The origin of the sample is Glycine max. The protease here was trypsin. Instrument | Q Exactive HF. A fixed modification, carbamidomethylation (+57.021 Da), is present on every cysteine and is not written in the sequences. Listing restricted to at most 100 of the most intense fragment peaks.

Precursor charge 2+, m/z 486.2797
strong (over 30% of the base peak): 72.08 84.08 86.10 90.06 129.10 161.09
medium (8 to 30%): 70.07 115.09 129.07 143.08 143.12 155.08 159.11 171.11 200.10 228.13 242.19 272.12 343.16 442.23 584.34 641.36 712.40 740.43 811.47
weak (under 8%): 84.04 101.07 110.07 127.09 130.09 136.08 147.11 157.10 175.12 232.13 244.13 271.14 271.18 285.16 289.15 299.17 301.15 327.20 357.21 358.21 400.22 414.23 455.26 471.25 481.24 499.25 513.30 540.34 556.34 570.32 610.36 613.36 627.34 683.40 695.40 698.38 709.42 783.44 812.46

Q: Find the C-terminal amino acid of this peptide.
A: Alanine, i.e. A.

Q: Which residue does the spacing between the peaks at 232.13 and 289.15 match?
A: A difference of 57.02 is observed; it matches glycine (G), residue mass 57.02.

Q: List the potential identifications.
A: LKDGVAVGAAA
How sure: 99%

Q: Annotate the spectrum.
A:
- 90.06: y(1)
- 161.09: y(2)
- 232.13: y(3)
- 289.15: y(4)
- 242.19: b(2)
- 357.21: b(3)
- 414.23: b(4)
- 513.30: b(5)
- 584.34: b(6)
- 740.43: b(8)
- 811.47: b(9)
- 143.08: y(2)-H2O
- 271.14: y(4)-H2O
- 556.34: a(6)
- 101.07: int(GA-CO)
- 129.07: int(GA)
- 129.10: int(GV-CO)
- 143.12: int(VA-CO)
- 157.10: int(GV)
- 171.11: int(VA)
- 200.10: int(GAA)
- 228.13: int(GVA)
- 244.13: int(KD)
- 272.12: int(DGV)
- 299.17: int(AVGA)
- 301.15: int(KDG)
- 327.20: int(GVAV)
- 343.16: int(DGVA)
- 400.22: int(KDGV)
- 72.08: V immonium
- 84.08: K-NH3 immonium
- 86.10: L/I immonium

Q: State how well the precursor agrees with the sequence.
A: The error is +0.1 ppm relative to the theoretical m/z of 486.2796.

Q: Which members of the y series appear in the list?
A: y1, y2, y3 and y4.